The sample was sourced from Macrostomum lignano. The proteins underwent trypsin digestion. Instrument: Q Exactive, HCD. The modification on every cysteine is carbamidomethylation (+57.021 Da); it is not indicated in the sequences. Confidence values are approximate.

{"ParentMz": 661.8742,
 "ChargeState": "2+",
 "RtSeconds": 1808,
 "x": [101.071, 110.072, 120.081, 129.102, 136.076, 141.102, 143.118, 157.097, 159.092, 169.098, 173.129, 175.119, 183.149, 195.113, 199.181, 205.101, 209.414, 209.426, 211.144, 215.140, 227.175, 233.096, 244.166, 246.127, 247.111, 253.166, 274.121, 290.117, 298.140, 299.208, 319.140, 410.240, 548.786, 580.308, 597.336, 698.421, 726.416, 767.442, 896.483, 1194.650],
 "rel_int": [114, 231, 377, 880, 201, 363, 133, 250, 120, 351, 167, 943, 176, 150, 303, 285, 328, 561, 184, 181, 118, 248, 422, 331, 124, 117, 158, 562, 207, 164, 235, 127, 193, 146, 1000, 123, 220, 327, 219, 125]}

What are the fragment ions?
175.12 (y1 +R); 597.34 (y5); 767.44 (y7 +GI); 896.48 (y8 +E); 1194.65 (y11 +GLQ); 299.21 (b3 +KGL); 726.42 (b7); 580.31 (y5-NH3); 169.10 (b2-NH3); 410.24 (b4-NH3); 698.42 (a7); 101.07 (immonium Q)

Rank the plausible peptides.
1) KGLQEGIPPLDR [near certain, 99%]

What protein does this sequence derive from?
Tr-type G domain-containing protein (A0A1I8GCB3), residues 833 to 844 (shared; other genes: 9).